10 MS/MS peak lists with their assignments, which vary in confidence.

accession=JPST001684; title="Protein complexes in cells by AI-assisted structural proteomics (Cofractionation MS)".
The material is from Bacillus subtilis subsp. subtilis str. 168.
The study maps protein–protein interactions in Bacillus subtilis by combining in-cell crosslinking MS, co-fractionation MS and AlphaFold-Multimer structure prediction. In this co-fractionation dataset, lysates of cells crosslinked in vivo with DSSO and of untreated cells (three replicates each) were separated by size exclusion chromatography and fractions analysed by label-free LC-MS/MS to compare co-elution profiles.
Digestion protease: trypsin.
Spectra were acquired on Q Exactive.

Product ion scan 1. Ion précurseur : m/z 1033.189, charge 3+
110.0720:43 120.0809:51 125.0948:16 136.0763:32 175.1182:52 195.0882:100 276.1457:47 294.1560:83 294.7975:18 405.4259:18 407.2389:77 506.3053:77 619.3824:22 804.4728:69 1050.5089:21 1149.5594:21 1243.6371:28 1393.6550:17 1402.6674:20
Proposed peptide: HGVIVINAPNGNTISTAEHTFAM[Oxidation]ISSLMR
Match probability: 80%
Competing matches: HGVIVINAPNGNTISTAEHTFAMISSLM[Oxidation]R (prob. 10%)
Localization is not certain.
Peak annotations (top candidate): imm H (110.0720), imm F (120.0809), y1 (175.1182), b2 (195.0882), b3-H2O (276.1457), b3 (294.1560), b4 (407.2389), b5 (506.3053), b6 (619.3824), b8 (804.4728)

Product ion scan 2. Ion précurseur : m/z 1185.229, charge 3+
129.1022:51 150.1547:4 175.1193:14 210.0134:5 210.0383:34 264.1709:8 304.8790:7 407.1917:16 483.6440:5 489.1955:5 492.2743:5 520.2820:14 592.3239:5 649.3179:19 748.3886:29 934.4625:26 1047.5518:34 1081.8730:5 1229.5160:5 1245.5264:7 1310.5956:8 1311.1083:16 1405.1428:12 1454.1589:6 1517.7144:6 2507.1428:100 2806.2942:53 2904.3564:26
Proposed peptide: KYDIEVWIPSQDTYREISSC[+71.0371]SNFEAFQAR
Match probability: 90%
Competing matches: none
Peak annotations: y1 (175.1193), a2 (264.1709), b3 (407.1917), b4 (520.2820), y5 (592.3239), b5 (649.3179), b6 (748.3886), b7 (934.4625), b8 (1047.5518), y22++ (1310.5956), y22++ M+1 (1311.1083), y25++ (1517.7144), y21 (2507.1428), y23 (2806.2942)

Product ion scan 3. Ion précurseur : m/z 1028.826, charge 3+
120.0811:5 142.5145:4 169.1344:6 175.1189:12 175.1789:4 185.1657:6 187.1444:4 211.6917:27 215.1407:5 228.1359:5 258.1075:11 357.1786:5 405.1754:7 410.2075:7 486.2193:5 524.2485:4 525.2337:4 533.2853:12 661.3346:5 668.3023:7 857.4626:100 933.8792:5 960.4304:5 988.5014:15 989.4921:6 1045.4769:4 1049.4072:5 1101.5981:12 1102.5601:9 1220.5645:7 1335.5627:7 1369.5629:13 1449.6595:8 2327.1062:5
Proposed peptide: no peptide assigned

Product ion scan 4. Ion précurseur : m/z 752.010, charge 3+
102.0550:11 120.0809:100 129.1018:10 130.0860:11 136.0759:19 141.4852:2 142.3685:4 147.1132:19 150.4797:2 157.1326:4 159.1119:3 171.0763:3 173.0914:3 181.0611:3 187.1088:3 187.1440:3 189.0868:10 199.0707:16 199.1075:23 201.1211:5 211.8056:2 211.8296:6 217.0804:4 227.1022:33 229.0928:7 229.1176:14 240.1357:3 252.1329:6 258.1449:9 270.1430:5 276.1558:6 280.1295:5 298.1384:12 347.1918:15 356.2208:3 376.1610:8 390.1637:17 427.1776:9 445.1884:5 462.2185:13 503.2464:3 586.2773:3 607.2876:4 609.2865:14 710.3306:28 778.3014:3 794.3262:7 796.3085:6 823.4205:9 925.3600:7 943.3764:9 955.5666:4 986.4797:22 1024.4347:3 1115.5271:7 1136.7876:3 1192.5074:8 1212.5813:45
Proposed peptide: no peptide assigned

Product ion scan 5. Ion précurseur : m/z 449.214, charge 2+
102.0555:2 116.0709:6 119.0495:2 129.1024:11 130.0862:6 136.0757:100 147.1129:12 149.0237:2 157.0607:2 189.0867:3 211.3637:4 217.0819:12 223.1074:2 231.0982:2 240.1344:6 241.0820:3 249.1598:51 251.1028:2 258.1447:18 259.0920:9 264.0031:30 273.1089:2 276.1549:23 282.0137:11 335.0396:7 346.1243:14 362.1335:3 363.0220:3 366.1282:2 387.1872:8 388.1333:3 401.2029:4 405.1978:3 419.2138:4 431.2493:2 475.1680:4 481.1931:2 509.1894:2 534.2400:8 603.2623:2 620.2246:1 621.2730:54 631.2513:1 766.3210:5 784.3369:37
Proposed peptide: unassigned

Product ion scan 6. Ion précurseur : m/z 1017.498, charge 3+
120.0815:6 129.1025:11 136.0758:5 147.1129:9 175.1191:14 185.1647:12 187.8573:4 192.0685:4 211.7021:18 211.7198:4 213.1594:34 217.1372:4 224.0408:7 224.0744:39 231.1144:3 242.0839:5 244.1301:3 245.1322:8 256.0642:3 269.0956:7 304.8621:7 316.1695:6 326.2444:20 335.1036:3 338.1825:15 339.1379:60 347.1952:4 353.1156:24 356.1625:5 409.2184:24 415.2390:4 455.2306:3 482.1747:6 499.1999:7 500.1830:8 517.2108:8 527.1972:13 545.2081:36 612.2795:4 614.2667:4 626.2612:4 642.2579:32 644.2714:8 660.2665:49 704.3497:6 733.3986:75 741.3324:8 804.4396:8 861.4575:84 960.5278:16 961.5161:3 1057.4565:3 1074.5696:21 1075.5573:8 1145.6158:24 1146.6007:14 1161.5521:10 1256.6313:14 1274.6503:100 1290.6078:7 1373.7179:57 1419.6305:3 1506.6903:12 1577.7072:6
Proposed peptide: unknown

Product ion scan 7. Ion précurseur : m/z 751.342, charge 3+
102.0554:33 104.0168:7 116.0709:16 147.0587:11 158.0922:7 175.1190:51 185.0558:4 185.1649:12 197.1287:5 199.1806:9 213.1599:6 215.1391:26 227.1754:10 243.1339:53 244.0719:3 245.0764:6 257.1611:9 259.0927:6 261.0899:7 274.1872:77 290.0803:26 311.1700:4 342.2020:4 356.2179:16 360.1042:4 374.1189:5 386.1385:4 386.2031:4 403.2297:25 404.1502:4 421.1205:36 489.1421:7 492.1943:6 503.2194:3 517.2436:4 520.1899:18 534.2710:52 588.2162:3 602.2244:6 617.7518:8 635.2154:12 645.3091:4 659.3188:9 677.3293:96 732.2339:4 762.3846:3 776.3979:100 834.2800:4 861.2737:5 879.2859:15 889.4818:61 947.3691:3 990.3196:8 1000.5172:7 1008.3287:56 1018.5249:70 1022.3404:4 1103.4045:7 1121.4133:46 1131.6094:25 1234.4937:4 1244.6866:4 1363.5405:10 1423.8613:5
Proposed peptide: no reliable match

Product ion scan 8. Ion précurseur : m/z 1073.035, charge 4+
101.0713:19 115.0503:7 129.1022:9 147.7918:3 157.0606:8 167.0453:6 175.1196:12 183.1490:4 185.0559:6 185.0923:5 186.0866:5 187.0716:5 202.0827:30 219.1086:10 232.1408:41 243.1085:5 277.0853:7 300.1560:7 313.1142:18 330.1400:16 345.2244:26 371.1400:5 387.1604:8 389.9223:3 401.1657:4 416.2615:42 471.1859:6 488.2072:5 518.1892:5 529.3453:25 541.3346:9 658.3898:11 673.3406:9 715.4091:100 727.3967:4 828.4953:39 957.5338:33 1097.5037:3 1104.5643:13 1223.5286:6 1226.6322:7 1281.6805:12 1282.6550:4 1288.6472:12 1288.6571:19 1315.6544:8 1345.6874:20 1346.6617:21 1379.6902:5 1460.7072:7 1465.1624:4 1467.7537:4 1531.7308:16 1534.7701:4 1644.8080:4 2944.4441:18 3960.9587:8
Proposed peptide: SNQGTC[+71.0371]YNQRPIVSVGDEVVKGEILADGPSM[+15.9949]ELGELALGR
Match probability: 90%
Competing matches: none
Peak annotations: imm Q (101.0713), y1 (175.1196), b2-NH3 (185.0559), int(PS) (185.0923), int(QG) (186.0866), int(GE) (187.0716), b2 (202.0827), y2 (232.1408), int(NQ) (243.1085), int(M[+15.9949]E) (277.0853), int(GEI) (300.1560), b3-NH3 (313.1142), b3 (330.1400), y3 (345.2244), b4 (387.1604), int(VGDE) (401.1657), y4 (416.2615), b5-NH3 (471.1859), b5 (488.2072), y5 (529.3453), y6 (658.3898), y13++ (673.3406), y7 (715.4091), y8 (828.4953), y9 (957.5338), y10 (1104.5643), b10 (1223.5286), y13-CH4SO (1281.6805), y12 (1288.6571), b37+++ (1315.6544), y13 (1345.6874), b25++ (1379.6902), y14 (1460.7072), y15 (1531.7308), y16 (1644.8080), b27 (2944.4441)

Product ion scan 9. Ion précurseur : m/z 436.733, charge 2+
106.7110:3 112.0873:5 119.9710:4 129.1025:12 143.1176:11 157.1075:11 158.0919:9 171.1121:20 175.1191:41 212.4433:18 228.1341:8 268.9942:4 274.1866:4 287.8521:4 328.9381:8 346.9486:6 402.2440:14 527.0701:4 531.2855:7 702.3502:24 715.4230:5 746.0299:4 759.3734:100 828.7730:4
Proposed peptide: no confident match

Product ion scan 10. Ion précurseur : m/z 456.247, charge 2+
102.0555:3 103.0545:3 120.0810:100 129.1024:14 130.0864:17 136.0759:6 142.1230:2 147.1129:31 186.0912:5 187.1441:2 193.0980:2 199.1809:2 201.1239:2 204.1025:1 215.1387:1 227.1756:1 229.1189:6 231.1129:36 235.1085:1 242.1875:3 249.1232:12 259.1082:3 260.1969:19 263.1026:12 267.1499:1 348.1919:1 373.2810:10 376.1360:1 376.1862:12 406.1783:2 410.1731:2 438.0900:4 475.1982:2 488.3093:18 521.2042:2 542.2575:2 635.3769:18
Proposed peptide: EFFDLLK
Match probability: 90%
Competing matches: none
Peak annotations: a1 (102.0555), imm F (120.0810), y1-H2O (129.1024), y1-NH3 (130.0864), y1 (147.1129), int(LL-CO) (199.1809), int(DL-CO) (201.1239), int(LL) (227.1756), int(DL) (229.1189), int(FD-CO) (235.1085), y2-H2O (242.1875), a2 (249.1232), b2-H2O (259.1082), y2 (260.1969), int(FD) (263.1026), y3 (373.2810), int(FDL) (376.1862), b3-H2O (406.1783), int(FFD) (410.1731), y4 (488.3093), b4-H2O (521.2042), y5 (635.3769)